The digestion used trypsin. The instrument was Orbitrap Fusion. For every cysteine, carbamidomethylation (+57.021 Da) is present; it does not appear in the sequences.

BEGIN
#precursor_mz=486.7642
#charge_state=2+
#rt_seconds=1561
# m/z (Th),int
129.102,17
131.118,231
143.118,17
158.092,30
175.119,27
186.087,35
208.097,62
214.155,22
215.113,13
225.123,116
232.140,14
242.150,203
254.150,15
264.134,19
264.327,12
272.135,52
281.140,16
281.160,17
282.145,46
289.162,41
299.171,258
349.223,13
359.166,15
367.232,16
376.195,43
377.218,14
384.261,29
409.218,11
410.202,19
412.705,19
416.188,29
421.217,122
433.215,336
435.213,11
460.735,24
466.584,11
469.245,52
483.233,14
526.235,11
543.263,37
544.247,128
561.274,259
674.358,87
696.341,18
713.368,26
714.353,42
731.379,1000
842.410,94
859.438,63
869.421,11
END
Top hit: LQGLQGSGGR
Posterior probability: 99%
Also possible: none
Precursor mass error: -1.0 ppm; Matched intensity: 83%; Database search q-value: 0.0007; Observed mass: 971.514 Da; Stretches of unproven order: none
Fragment matches: y(1)-NH3+ = 158.092; y(1)+ = 175.119; int(QG) = 186.087; a(2)+ = 214.155; y(2)-NH3+ = 215.113; b(2)-NH3+ = 225.123; y(2)+ = 232.140; b(2)+ = 242.150; y(3)-NH3+ = 272.135; y(6)++ = 281.140; b(3)-H2O+ = 281.160; b(3)-NH3+ = 282.145; y(3)+ = 289.162; b(3)+ = 299.171; y(4)-NH3+ = 359.166; y(4)+ = 376.195; y(5)-NH3+ = 416.188; y(9)-H2O++ = 421.217; y(5)+ = 433.215; y(6)-H2O+ = 543.263; y(6)-NH3+ = 544.247; y(6)+ = 561.274; y(7)+ = 674.358; y(8)-H2O+ = 713.368; y(8)-NH3+ = 714.353; y(8)+ = 731.379; y(9)-NH3+ = 842.410; y(9)+ = 859.438